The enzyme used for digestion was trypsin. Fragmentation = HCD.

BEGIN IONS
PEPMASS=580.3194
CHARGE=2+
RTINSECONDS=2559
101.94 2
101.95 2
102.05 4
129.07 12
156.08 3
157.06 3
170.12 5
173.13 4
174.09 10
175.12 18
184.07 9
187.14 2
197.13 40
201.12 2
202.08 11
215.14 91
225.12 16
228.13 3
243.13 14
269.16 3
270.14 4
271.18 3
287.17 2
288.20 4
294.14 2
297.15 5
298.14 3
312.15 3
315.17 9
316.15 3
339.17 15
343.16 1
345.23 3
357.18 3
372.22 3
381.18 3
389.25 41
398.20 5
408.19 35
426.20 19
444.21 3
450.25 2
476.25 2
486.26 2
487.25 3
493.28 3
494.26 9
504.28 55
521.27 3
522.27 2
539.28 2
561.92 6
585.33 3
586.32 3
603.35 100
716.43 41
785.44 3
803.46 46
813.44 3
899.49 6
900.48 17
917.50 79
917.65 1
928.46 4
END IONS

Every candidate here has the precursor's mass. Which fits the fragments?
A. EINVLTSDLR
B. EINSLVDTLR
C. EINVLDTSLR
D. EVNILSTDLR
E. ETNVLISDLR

Candidate B, EINSLVDTLR.

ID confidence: 99%
What each peak is: y5 603.35, a2 215.14, y8 917.50, y4 504.28, y7 803.46, y3 389.25, y6 716.43, b4-H2O 426.20, y1 175.12, y8-NH3 900.48, b2-H2O 225.12, b3-H2O 339.17, b2 243.13, internal NS 202.08, internal NS-CO 174.09, internal INS 315.17, internal NS-H2O 184.07, y8-H2O 899.49, internal INS-H2O 297.15, y2 288.20, internal SL-CO 173.13, a1 102.05, y4-NH3 487.25, y5-H2O 585.33, b4 444.21, y7-H2O 785.44, y2-NH3 271.18, internal VDT 316.15, internal IN 228.13, b3 357.18, y3-NH3 372.22, internal VDT-H2O 298.14, internal SL 201.12, y8-H2O²⁺ 450.25, y4-H2O 486.26, b5-H2O 539.28